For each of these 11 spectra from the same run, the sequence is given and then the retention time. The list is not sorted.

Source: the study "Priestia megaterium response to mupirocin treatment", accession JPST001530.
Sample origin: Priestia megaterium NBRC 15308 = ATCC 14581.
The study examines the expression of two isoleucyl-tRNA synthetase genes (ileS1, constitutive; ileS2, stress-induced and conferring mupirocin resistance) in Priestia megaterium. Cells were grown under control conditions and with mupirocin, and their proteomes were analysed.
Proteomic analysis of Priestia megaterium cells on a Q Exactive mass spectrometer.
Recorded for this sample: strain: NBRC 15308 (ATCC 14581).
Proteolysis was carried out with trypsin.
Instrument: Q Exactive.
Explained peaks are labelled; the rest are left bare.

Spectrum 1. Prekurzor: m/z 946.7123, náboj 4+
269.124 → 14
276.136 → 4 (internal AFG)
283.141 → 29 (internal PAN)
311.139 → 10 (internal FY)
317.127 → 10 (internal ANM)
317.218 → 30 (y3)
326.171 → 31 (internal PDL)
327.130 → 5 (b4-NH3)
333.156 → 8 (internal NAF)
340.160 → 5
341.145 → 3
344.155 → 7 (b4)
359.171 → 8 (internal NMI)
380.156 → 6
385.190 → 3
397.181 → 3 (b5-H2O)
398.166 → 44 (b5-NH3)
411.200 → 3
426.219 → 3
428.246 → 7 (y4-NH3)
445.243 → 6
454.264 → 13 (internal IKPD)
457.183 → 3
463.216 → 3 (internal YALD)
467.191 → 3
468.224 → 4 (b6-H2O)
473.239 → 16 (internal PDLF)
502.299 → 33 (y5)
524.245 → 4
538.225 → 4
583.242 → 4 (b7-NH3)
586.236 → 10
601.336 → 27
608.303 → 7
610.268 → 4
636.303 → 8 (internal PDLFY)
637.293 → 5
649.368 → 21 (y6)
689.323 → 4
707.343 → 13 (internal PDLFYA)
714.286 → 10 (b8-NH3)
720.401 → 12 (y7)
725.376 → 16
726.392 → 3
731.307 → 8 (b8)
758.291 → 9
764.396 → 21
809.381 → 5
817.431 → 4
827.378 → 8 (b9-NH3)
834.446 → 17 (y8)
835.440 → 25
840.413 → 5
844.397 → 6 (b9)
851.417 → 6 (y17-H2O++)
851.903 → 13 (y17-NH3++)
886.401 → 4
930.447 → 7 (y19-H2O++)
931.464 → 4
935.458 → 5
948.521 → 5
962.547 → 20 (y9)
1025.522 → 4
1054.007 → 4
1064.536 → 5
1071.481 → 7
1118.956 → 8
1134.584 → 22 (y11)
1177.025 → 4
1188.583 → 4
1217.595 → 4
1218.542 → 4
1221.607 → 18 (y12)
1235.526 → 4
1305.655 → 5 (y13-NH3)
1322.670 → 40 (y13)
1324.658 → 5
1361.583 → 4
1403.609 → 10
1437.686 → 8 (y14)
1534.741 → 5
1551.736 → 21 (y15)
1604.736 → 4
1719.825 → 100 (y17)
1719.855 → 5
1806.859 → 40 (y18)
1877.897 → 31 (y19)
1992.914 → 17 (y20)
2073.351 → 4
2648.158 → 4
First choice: GAQSAANMIKPDLFYALDASPANDTSGDKNAFGQLGK (confident, 99%)
Eluted at 95.4 min

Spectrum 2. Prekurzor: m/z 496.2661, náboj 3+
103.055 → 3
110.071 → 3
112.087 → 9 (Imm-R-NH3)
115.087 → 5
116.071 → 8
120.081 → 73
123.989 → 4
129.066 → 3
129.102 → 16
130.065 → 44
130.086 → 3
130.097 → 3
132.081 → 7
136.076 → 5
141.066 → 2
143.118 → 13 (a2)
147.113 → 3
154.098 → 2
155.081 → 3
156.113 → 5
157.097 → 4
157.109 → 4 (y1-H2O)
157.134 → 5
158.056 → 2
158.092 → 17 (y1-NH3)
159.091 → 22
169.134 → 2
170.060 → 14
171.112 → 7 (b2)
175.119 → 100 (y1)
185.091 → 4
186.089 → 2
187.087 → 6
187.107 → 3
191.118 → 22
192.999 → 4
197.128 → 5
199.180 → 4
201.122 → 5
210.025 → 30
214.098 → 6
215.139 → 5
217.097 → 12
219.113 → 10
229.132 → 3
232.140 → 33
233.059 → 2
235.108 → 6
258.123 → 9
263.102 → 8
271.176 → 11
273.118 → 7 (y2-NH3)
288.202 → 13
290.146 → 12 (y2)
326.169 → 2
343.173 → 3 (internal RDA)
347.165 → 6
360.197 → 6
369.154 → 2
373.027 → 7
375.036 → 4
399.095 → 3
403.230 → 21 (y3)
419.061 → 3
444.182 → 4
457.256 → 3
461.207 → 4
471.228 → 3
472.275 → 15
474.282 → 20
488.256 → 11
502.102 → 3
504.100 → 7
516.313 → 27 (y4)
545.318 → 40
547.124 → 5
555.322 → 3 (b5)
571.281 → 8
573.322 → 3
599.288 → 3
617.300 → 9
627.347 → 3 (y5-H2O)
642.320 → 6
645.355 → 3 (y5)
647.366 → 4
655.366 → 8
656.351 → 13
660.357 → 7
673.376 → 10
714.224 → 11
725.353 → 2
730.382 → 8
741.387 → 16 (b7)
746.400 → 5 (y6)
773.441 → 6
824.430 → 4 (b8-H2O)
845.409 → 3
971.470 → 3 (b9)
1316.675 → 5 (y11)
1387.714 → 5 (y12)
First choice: VALRDADTELIDR (confident, 99%)
Eluted at 42.9 min

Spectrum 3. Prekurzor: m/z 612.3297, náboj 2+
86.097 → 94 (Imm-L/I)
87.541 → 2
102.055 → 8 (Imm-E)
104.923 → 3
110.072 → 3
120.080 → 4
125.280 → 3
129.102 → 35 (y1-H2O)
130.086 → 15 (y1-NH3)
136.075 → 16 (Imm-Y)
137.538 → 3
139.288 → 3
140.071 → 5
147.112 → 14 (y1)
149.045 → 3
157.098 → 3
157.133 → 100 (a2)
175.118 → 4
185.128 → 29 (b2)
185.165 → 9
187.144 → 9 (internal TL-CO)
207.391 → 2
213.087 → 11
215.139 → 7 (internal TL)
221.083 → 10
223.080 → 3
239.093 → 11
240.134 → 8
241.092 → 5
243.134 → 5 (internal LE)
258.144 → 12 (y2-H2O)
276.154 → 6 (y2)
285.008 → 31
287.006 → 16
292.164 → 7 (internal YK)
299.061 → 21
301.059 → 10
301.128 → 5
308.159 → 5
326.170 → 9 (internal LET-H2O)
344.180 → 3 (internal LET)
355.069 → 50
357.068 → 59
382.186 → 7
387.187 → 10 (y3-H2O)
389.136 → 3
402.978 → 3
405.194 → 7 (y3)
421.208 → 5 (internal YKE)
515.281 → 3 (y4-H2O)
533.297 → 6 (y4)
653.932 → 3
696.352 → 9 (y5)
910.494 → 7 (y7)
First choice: ALETLYKEEK (confident, 99%)
Eluted at 24.4 min

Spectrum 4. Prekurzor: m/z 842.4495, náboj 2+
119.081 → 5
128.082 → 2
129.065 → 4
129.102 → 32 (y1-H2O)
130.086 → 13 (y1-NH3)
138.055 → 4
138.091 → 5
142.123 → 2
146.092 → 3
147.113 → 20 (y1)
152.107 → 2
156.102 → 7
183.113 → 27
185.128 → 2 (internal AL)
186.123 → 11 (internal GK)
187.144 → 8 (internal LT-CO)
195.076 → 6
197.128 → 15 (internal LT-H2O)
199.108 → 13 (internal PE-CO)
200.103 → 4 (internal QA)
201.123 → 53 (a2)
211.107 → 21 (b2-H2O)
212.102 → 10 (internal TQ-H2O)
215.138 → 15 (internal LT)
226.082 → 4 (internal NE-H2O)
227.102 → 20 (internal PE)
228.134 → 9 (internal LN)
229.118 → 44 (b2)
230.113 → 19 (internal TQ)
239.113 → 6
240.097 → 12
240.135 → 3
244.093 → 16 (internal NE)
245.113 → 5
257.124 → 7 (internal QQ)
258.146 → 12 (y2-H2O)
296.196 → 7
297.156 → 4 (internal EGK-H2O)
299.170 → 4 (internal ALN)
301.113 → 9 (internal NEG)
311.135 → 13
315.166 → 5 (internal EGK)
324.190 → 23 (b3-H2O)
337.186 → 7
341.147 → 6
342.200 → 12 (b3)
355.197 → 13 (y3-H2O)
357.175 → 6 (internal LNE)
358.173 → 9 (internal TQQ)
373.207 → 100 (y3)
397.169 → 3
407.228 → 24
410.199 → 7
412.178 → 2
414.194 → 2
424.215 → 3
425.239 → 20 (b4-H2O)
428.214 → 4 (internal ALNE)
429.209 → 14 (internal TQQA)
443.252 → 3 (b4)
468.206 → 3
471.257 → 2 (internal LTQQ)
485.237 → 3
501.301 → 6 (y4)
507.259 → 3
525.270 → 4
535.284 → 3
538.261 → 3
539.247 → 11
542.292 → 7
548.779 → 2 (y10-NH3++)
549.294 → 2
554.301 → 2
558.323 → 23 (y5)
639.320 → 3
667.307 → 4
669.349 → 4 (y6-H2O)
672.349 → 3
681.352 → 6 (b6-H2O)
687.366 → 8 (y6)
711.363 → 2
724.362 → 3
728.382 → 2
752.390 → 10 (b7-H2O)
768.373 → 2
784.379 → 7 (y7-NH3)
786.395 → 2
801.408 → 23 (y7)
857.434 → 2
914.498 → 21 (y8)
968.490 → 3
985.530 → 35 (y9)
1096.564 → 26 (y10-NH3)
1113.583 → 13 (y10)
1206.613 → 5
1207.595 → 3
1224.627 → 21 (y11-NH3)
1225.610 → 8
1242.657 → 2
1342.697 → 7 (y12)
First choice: EVLTQQALNEGKPEK (confident, 99%)
Eluted at 25.7 min

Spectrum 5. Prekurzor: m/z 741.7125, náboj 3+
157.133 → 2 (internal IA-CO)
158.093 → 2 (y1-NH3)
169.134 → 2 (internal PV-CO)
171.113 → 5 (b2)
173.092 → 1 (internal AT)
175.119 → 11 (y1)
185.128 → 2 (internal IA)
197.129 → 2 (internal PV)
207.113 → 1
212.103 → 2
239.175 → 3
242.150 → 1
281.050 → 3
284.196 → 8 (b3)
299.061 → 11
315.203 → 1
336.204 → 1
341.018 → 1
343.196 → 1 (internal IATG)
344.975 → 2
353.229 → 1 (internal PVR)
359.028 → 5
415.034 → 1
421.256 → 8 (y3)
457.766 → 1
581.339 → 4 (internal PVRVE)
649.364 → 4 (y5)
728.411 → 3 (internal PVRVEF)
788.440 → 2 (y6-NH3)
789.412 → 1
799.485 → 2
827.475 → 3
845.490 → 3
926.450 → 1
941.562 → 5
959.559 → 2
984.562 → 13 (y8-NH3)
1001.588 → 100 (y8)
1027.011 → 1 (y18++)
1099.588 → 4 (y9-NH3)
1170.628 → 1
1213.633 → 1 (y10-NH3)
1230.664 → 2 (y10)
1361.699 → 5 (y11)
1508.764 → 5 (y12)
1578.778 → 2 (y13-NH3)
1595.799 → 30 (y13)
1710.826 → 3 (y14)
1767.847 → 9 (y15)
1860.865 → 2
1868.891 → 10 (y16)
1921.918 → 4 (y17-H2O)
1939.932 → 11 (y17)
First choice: GLIATGDSFMNDPVRVEFVR (confident, 99%)
Eluted at 93.5 min

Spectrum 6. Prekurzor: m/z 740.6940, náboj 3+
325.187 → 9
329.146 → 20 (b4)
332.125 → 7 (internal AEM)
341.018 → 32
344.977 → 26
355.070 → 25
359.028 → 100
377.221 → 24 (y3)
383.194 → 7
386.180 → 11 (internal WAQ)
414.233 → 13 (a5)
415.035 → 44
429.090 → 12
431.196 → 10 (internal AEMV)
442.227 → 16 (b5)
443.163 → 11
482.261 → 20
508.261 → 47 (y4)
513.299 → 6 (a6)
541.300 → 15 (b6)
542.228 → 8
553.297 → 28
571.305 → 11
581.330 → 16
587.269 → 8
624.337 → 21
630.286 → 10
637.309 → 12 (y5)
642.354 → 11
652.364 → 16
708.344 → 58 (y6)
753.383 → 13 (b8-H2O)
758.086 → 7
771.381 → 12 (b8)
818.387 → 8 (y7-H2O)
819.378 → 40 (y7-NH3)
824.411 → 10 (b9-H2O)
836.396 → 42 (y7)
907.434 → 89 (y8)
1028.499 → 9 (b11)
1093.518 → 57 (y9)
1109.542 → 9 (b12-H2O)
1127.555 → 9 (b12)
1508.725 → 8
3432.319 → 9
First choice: AGAEIVETAADVWAQAEMVMK (confident, 98%)
Eluted at 109.0 min

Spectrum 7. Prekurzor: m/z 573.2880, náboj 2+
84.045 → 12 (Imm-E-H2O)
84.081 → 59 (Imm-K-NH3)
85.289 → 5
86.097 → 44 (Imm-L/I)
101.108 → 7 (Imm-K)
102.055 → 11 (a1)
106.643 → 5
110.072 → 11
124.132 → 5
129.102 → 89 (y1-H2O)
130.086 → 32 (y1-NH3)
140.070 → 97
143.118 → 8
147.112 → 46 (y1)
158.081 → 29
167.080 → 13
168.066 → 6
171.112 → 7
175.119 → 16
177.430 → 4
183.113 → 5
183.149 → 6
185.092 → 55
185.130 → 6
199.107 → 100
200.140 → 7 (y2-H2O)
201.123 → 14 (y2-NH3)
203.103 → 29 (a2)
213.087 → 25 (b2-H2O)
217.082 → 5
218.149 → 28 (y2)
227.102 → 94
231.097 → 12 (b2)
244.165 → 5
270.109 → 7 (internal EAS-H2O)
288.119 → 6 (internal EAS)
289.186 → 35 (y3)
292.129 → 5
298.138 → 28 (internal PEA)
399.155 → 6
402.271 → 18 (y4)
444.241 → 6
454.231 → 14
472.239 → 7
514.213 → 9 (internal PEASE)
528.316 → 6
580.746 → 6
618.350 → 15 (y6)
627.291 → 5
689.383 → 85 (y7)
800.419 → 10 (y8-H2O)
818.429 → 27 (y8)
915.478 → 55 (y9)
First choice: ETPEASEIAAK (confident, 99%)
Eluted at 21.2 min

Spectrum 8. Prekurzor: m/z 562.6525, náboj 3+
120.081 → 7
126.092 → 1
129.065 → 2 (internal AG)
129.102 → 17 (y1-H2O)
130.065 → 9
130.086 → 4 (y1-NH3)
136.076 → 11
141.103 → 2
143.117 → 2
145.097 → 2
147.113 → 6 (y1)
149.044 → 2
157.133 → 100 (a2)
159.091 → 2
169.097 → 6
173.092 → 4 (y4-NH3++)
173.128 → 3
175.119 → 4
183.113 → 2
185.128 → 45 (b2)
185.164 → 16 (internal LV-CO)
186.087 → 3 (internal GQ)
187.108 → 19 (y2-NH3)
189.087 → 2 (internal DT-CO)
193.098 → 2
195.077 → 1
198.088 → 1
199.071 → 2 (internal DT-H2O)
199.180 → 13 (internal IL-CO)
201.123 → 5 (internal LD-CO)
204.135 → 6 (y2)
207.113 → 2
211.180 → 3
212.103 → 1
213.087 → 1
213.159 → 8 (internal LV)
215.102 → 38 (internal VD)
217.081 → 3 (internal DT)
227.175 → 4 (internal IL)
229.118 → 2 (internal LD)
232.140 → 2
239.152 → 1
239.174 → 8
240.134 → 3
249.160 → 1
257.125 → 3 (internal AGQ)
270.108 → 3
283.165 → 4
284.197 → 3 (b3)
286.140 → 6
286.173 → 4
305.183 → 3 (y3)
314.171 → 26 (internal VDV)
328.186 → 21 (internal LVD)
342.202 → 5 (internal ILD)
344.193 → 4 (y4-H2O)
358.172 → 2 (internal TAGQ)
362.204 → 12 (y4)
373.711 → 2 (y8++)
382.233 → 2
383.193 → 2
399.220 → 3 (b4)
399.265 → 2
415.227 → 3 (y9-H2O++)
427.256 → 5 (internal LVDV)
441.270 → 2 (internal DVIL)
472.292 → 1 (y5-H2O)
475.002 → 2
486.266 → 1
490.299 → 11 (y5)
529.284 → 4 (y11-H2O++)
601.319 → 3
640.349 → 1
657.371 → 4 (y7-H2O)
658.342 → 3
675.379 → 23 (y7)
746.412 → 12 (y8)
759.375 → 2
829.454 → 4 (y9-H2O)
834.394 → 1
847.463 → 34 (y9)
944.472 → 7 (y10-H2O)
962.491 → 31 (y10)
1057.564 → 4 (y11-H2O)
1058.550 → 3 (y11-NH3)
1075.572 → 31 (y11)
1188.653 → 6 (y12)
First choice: ALVDVILDTAGQKGTGK (confident, 99%)
Eluted at 77.0 min

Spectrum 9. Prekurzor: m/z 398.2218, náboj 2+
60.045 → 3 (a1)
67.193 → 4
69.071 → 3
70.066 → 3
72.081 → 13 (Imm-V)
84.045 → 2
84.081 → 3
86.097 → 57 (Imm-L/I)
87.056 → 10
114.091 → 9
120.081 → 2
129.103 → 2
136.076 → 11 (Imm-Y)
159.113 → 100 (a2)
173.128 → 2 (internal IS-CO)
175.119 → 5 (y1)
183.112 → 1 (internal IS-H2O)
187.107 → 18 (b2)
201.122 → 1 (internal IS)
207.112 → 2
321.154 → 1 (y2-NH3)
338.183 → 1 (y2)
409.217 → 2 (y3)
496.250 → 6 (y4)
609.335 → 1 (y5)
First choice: SVISAYR (confident, 99%)
Eluted at 23.5 min

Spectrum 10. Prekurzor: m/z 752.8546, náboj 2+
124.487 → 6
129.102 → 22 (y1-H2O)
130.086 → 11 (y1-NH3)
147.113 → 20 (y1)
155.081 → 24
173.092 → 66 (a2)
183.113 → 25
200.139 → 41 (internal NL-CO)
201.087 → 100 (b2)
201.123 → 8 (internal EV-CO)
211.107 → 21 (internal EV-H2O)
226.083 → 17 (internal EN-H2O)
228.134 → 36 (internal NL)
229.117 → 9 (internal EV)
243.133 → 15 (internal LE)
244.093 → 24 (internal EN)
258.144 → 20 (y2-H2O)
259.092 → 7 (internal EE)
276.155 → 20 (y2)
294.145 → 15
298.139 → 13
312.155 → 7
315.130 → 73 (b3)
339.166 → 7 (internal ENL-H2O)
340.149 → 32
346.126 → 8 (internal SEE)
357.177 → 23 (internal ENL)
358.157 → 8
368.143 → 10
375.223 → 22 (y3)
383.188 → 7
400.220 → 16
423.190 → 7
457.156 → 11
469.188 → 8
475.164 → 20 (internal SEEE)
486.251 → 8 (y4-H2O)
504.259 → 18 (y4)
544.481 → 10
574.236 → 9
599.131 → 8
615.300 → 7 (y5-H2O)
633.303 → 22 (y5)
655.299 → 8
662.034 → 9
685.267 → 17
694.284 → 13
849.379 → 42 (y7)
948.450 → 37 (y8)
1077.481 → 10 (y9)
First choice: AENLEVSEEEVEK (confident, 99%)
Eluted at 35.3 min

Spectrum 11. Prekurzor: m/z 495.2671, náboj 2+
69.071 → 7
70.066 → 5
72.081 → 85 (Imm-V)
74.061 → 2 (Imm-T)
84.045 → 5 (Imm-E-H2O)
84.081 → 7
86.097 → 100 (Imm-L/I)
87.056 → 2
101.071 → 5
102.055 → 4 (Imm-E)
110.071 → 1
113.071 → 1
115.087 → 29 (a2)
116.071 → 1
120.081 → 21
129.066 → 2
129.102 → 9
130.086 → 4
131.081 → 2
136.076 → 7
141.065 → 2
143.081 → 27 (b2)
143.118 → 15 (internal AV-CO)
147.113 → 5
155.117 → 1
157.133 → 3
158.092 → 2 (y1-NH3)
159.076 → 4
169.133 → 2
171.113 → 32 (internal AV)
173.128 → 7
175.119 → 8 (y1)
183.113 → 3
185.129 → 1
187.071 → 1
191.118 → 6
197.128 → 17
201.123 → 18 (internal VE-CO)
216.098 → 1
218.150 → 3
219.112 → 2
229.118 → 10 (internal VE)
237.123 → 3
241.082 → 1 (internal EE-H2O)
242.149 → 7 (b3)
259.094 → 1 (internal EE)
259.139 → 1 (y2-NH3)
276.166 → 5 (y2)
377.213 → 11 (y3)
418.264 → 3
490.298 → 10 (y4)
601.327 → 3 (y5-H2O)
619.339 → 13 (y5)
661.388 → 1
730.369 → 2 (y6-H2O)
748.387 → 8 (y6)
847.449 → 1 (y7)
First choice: AAVEELTTR (confident, 99%)
Eluted at 24.1 min